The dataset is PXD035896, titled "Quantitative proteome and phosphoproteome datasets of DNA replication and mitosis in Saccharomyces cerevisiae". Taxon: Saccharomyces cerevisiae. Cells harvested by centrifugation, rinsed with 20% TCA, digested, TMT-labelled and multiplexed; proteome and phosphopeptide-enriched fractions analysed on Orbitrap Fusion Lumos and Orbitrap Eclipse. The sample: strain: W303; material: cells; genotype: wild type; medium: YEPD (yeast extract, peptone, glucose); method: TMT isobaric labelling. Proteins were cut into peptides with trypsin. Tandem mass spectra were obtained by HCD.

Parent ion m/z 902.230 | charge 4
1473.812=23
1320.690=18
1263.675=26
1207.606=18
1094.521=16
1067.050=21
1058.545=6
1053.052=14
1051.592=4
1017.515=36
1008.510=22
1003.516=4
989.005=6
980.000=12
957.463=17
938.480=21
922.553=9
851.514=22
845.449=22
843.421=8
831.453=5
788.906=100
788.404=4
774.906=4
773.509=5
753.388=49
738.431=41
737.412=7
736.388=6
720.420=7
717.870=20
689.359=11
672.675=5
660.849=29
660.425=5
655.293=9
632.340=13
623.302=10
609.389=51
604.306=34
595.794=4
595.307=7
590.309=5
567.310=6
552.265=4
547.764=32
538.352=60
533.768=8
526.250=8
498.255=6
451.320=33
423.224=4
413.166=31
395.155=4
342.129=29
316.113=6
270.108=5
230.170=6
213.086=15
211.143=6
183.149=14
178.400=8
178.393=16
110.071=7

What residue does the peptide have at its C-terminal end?
Lysine, written K.

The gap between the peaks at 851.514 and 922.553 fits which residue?
Observed 71.039, residue mass 71.037, matched to alanine (A).

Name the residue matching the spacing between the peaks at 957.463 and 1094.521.
With a residue mass of 137.059, histidine (H) matches the gap of 137.058.

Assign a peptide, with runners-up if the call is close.
(tmtpro)-FDFENHLIGGAAIDATGVPLPDEALEASK(tmtpro) [99%]

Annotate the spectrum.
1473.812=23 y11
1320.690=18 b8
1263.675=26 y9
1207.606=18 b7
1094.521=16 b6
1067.050=21 b18++
1058.545=6 b18-NH3++
1053.052=14 ?
1051.592=4 y7
1017.515=36 b17++
1008.510=22 b17-H2O++
1003.516=4 ?
989.005=6 b16++
980.000=12 b16-H2O++
957.463=17 b5
938.480=21 b15++
922.553=9 y6
851.514=22 y5
845.449=22 b13++
843.421=8 b4
831.453=5 ?
788.906=100 b12++
788.404=4 ?
774.906=4 ?
773.509=5 ?
753.388=49 b11++
738.431=41 y4
737.412=7 y11++
736.388=6 ?
720.420=7 y4-H2O
717.870=20 b10++
689.359=11 b9++
672.675=5 ?
660.849=29 b8++
660.425=5 ?
655.293=9 internal PDEALE
632.340=13 y9++
623.302=10 internal PLPDEA
609.389=51 y3
604.306=34 b7++
595.794=4 b7-NH3++
595.307=7 b7-H2O++
590.309=5 ?
567.310=6 b2
552.265=4 internal PLPDE
547.764=32 b6++
538.352=60 y2
533.768=8 ?
526.250=8 internal PDEAL
498.255=6 ?
451.320=33 y1
423.224=4 internal PLPD
413.166=31 internal PDEA
395.155=4 ?
342.129=29 internal PDE
316.113=6 internal DEA
270.108=5 ?
230.170=6 ?
213.086=15 internal PD
211.143=6 internal PL
183.149=14 internal PL-CO
178.400=8 ?
178.393=16 ?
110.071=7 Imm-H

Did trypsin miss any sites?
No site was missed.

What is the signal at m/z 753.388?
Identity of m/z 753.388: b11++ - the first 11 residues (FDFENHLIGGA), charge 2+.

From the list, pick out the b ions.
b2, b4, b5, b6, b7, b8, b9, b10, b11, b12, b13, b15, b16, b17 and b18.

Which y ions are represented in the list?
y1, y2, y3, y4, y5, y6, y7, y9 and y11.